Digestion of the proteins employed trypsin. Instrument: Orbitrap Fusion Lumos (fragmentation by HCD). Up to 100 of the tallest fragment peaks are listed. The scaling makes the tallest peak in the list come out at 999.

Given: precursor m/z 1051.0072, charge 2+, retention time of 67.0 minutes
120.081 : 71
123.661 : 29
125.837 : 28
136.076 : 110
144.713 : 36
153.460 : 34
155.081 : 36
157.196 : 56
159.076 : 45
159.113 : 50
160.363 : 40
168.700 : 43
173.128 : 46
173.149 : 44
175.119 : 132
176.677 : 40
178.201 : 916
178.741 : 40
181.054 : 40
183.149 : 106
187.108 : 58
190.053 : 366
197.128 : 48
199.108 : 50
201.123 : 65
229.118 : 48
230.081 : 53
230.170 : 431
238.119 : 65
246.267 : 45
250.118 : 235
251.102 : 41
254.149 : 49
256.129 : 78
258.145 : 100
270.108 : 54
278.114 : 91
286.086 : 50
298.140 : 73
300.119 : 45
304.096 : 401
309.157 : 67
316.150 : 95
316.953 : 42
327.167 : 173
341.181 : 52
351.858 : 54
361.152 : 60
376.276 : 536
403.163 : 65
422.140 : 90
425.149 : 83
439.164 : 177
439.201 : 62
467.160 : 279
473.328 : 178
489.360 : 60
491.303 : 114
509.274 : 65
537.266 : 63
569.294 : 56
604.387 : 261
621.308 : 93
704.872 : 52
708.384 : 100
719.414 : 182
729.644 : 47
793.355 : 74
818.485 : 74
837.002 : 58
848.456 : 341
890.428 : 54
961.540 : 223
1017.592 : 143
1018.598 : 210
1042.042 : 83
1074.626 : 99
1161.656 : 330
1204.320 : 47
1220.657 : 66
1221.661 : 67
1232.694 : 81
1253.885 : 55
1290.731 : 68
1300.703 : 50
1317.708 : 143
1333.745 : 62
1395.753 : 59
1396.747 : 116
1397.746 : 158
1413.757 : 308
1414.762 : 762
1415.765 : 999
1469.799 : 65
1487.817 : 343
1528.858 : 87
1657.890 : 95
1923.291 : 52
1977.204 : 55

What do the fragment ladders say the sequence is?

Converting the precursor at m/z 1051.0072 (2+) to neutral mass gives 2100.000 Da.

y series | from C-terminus | start H2O + H+ (19.018):
y1 376.276: +357.258 = K(+229.16)
y2 491.303: +115.027 = D
y3 604.387: +113.084 = L/I
y4 719.414: +115.027 = D
y5 848.456: +129.042 = E
y6 961.540: +113.084 = L/I
y7 1074.626: +113.086 = L/I
y8 1161.656: +87.030 = S
y9 1232.694: +71.038 = A
y10 1333.745: +101.051 = T
y12 1487.817: +154.072 = perhaps G + P (order unknown)
Subtract the last y ion from the whole peptide (MH+): 613.19 = an open gap

b series, N-terminal residue first, counted from a proton (1.007):
b1 190.053: +189.046 = M(+15.99) with the terminal +42.01
b2 304.096: +114.043 = N
b3 467.160: +163.064 = Y

b 467.160 plus y 1487.817 differs from the neutral mass plus two protons by 147.04 = M(+15.99)

What the steps support is [+42.0106]-M[+15.9949]NYM[+15.9949]{154.072}TASLLEDLDK[+229.1629]; they leave the rest open. L = Leu or Ile.

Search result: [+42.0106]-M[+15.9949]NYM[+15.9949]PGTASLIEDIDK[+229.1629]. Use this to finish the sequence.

PG accounts for the 154.072 gap (calc. 154.074).
Whole peptide: calculated 2099.996 Da, measured 2100.000.

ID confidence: near certain, 99%
Fragment ions: 376.276 -> y1, 491.303 -> y2, 604.387 -> y3, 719.414 -> y4, 848.456 -> y5, 961.540 -> y6, 1074.626 -> y7, 1161.656 -> y8, 1232.694 -> y9, 1333.745 -> y10, 1487.817 -> y12, 190.053 -> b1, 304.096 -> b2, 467.160 -> b3, 1469.799 -> y12-H2O, 286.086 -> b2-H2O, 403.163 -> b3-CH4SO, 439.164 -> a3, 238.119 -> PGT-H2O internal, 256.129 -> PGT internal, 327.167 -> PGTA internal, 425.149 -> NYM[+15.9949] internal, 136.076 -> imm. Y, 230.170 -> tag ion